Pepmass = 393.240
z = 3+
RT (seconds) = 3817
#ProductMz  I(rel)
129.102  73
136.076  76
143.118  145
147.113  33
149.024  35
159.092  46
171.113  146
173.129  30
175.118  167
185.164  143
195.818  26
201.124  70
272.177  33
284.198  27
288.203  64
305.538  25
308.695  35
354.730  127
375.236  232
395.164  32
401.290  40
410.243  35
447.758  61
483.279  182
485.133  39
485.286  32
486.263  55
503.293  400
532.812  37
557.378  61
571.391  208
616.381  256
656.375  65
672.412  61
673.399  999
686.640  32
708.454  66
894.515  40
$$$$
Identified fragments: {"y1": 175.118, "y2": 288.203, "y3": 401.290, "y5": 571.391, "y6": 708.454, "y6(2+)": 354.730, "y8": 894.515, "y8(2+)": 447.758, "y9(2+)": 483.279, "y10(2+)": 532.812, "b3": 284.198, "y7-H2O(2+)": 410.243, "a2": 185.164, "internal-AGEH": 395.164}
Sequence: LVAGEHGLIIR, 0.99
Mods: none | Explained intensity: 29% | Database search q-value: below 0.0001 | Species: Mus musculus | Observed mass: 1176.698 Da | Stretches of unproven order: G4-E5, G7-L8

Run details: Biological source: Mus musculus. Peptides were generated by digestion with trypsin. The instrument in this experiment was Orbitrap Exploris 480; ions were fragmented by HCD.